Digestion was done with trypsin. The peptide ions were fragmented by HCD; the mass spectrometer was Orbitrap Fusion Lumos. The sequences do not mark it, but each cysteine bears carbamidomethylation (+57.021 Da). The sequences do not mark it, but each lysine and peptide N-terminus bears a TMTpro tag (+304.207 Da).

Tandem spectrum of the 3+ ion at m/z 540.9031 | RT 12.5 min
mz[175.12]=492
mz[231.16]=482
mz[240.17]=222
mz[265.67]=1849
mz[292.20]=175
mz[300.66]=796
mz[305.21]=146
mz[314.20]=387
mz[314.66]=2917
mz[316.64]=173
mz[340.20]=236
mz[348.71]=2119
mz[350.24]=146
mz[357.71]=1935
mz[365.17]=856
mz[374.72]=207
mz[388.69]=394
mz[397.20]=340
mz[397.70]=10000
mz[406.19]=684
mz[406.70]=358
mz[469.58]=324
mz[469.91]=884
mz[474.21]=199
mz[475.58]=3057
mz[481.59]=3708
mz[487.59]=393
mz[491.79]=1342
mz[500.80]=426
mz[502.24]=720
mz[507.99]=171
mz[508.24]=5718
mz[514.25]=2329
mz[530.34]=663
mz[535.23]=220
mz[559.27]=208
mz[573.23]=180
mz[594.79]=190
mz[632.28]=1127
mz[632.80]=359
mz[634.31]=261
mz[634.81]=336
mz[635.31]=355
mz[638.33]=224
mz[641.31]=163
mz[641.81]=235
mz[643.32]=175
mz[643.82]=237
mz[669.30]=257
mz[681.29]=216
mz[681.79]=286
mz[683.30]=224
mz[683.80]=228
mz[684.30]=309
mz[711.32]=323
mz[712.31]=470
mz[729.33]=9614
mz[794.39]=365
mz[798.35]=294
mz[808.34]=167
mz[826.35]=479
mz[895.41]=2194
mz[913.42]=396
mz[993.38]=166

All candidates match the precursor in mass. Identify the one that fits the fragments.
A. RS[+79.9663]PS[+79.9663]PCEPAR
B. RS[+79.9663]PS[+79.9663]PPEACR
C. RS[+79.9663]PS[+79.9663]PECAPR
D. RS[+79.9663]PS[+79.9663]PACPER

(B)

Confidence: 99%
Marked peaks: {"397.70": "b4-H3PO4²⁺", "729.33": "y6", "508.24": "precursor-H3PO4³⁺", "314.66": "b2²⁺", "895.41": "y8-H3PO4", "265.67": "b2-H3PO4²⁺", "632.28": "y5", "365.17": "y6²⁺", "406.19": "y3", "530.34": "b2-H3PO4", "175.12": "y1", "231.16": "b1²⁺", "712.31": "y6-NH3", "314.20": "b3-H3PO4²⁺", "794.39": "b4-H3PO4", "711.32": "y6-H2O", "798.35": "y7-H3PO4", "535.23": "y4", "559.27": "b7-H3PO4²⁺", "594.79": "b8-H3PO4²⁺", "316.64": "y5²⁺", "993.38": "y8", "305.21": "cleaved tag"}